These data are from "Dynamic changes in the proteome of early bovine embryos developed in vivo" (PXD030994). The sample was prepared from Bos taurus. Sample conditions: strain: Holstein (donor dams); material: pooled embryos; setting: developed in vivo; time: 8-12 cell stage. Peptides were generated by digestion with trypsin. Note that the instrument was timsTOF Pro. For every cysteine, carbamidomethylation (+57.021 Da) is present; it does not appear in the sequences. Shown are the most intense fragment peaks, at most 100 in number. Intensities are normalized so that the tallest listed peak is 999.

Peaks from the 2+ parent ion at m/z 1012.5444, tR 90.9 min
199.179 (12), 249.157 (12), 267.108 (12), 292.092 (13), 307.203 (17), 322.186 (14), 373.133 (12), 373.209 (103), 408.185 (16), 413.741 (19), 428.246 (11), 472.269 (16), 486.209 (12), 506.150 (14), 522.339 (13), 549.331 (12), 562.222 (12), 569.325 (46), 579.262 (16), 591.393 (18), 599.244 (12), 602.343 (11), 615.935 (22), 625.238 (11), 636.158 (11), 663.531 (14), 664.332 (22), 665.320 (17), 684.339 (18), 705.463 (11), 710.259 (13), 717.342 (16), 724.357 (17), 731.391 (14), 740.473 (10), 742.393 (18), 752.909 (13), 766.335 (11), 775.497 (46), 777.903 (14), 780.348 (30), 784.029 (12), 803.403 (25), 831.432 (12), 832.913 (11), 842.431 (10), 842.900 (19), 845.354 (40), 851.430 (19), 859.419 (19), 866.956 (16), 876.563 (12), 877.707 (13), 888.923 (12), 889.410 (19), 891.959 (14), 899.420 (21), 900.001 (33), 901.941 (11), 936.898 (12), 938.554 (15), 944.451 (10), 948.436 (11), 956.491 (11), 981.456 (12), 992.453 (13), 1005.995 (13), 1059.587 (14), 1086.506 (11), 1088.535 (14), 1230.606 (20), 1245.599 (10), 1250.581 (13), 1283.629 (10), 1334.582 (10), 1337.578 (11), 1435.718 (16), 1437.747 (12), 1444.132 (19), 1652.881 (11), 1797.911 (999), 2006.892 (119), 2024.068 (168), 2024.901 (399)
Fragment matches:
  373.209 y3 +PEK
  472.269 y4 +V
  569.325 y5 +P
  684.339 y6 +D
  1086.506 y10
  717.342 y13²⁺ +LAY
  1797.911 y17
  591.393 b6
  775.497 b8 +LA
  938.554 b9 +Y
  842.431 y16-NH3²⁺
  1437.747 b14-H2O
  199.179 a2
  2024.068 precursor
  549.331 int. PPGLLA
Top candidate: ILPPGLLAYLDSSDPVPEK (0.90)
Monoisotopic mass: 2023.0878 Da
Precursor error: -6.7 ppm
Explained intensity: 50%
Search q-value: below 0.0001
From protein: DnaJ heat shock protein family (Hsp40) member C13 (DNAJC13, A0AAA9SZH0)
Protein positions: 714-732
Precursor neutral mass: 2023.074 Da
Residues the ladder does not order: P3-L6, L7-A8, L10-S13, P17-K19